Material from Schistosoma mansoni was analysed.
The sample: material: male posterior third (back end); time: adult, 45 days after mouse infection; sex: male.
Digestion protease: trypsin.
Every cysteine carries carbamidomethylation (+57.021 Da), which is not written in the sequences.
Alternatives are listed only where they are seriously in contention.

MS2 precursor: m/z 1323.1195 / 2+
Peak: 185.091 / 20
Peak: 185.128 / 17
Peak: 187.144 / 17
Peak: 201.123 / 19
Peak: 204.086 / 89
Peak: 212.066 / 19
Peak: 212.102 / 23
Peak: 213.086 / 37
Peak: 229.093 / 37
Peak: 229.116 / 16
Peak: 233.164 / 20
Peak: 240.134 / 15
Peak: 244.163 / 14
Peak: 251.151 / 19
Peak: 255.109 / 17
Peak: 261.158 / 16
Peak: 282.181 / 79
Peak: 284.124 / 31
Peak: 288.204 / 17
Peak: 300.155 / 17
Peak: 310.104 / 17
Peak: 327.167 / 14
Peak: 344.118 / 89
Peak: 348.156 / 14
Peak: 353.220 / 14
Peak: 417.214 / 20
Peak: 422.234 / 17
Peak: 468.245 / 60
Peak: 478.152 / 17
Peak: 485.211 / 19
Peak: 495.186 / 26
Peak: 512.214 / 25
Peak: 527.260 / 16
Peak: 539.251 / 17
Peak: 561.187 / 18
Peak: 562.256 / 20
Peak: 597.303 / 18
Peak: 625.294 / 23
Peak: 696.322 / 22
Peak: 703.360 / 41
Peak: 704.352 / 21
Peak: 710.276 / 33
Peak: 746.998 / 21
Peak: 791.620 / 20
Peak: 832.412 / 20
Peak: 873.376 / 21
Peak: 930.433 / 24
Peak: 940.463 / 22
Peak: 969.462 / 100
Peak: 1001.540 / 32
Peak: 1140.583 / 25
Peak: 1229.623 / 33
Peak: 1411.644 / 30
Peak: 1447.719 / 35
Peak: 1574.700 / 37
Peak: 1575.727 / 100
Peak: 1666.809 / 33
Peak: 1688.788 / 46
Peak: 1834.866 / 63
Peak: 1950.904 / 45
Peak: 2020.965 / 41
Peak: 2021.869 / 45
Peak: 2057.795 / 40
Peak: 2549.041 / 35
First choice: NNDPALADFIESEFLHEQEDAIK (0.90)
PTMs: none
Error: -1.8 ppm
Explained intensity: 39%
Measured neutral mass: 2644.224 Da
Residues whose order the peaks leave open: P4-A5, F9-E13, F14-L15, Q18-K23
Annotated peaks: b2-NH3 at 212.07, b2 at 229.09, PAL internal at 282.18, DPA internal at 284.12, LAD internal at 300.16, b3 at 344.12, PALA internal at 353.22, PALAD internal at 468.25, b5-NH3 at 495.19, b5 at 512.21, EFLH internal at 527.26, a6 at 597.30, b6 at 625.29, b7 at 696.32, y6 at 703.36, y7 at 832.41, y8 at 969.46, y10 at 1229.62, y15 at 1834.87, y17 at 2020.97